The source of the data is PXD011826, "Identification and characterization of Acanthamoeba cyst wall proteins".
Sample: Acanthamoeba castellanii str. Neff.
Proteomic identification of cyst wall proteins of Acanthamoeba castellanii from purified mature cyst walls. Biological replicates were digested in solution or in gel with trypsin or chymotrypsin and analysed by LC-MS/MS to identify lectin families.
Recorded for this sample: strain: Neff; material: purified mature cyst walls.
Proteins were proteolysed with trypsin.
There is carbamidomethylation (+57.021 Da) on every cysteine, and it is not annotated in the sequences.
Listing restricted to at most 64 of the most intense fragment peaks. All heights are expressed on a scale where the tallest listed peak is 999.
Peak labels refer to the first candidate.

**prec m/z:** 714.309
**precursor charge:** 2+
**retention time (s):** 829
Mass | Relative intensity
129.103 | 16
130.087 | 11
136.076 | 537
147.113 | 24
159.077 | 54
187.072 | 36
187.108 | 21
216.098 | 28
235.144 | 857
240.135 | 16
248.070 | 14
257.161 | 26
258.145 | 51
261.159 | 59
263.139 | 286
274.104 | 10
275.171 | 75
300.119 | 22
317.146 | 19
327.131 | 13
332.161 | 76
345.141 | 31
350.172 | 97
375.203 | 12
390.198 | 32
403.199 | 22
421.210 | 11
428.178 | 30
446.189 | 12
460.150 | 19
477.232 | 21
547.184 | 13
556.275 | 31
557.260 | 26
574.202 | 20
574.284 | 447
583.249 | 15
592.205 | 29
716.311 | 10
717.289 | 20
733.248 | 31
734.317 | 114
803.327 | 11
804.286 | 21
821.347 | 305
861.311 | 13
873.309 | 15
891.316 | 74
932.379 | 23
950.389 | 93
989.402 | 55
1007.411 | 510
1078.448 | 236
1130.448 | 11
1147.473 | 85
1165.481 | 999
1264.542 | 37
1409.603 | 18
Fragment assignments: 147.113 -> y1 +K | 275.171 -> y2 +Q | 390.198 -> y3 +D | 477.232 -> y4 +S | 574.284 -> y5 +P | 734.317 -> y6 +C | 821.347 -> y7 +S | 950.389 -> y8 +E | 1007.411 -> y9 +G | 1078.448 -> y10 +A | 1165.481 -> y11 +S | 583.249 -> y11++ | 1264.542 -> y12 +V | 263.139 -> b2 +YV | 350.172 -> b3 +S | 421.210 -> b4 +A | 129.103 -> y1-H2O | 130.087 -> y1-NH3 | 257.161 -> y2-H2O | 258.145 -> y2-NH3 | 556.275 -> y5-H2O | 557.260 -> y5-NH3 | 716.311 -> y6-H2O | 717.289 -> y6-NH3 | 932.379 -> y8-H2O | 989.402 -> y9-H2O | 1147.473 -> y11-H2O | 332.161 -> b3-H2O | 403.199 -> b4-H2O | 235.144 -> a2 | 159.077 -> int. SA | 187.072 -> int. GE | 187.108 -> int. VS | 216.098 -> int. SAG | 248.070 -> int. SC | 274.104 -> int. GES | 300.119 -> int. PSD | 345.141 -> int. SAGE | 428.178 -> int. PSDQ | 460.150 -> int. CPSD | 136.076 -> Imm-Y
Proposed peptide: YVSAGESCPSDQK (confidence 0.99)
Modified residues: only the fixed ones; Backbone bonds with an ion: 12 of 12; From protein: IgA-specific serine endopeptidase (ACA1_188350, L8GSH0); Observed mass: 1426.603 Da